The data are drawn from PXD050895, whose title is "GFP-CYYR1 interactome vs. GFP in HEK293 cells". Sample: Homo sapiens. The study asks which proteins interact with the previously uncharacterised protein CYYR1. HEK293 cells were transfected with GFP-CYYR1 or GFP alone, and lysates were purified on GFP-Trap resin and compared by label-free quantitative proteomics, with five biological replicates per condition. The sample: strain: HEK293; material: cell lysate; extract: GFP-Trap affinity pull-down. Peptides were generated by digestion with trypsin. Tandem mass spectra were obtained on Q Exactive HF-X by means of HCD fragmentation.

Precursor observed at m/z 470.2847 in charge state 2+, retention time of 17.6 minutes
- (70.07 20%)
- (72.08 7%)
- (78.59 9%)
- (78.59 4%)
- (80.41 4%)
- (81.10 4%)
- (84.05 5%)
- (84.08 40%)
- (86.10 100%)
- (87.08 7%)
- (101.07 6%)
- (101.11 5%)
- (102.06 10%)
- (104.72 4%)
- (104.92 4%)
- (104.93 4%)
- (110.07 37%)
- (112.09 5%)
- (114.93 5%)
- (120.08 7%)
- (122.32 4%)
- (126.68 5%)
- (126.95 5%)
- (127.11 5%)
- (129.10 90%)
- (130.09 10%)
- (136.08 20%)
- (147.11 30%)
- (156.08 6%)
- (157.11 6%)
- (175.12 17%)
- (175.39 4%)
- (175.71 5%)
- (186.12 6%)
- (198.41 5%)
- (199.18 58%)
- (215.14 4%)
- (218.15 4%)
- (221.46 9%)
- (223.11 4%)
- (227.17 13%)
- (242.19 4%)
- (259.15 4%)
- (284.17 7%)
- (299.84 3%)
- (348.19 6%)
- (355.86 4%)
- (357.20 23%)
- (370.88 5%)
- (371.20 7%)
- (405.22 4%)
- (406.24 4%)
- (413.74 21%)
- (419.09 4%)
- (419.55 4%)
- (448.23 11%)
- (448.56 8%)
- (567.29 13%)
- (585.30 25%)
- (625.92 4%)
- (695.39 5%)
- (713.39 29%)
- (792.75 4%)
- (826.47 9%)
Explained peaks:
147.11  y1 +K
284.17  y2 +H
371.20  y3 +S
585.30  y5 +DV
713.39  y6 +K
357.20  y6(2+)
826.47  y7 +L
413.74  y7(2+)
227.17  b2 +LL
129.10  y1-18
130.09  y1-17
567.29  y5-18
695.39  y6-18
348.19  y6-18(2+)
199.18  a2
72.08  imm. V
84.08  imm. K-17
86.10  imm. L/I
101.11  imm. K
110.07  imm. H
Peptide matches:
- LLKDVSHK, confident, 99%
Mods: none
Chemical formula: C42H74N12O12
Calculated monoisotopic mass: 938.5549 Da
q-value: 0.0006
From protein: eEF1A lysine and N-terminal methyltransferase (METTL13, Q8N6R0)
Position in protein: 429-436
Stretches of unproven order: D4-V5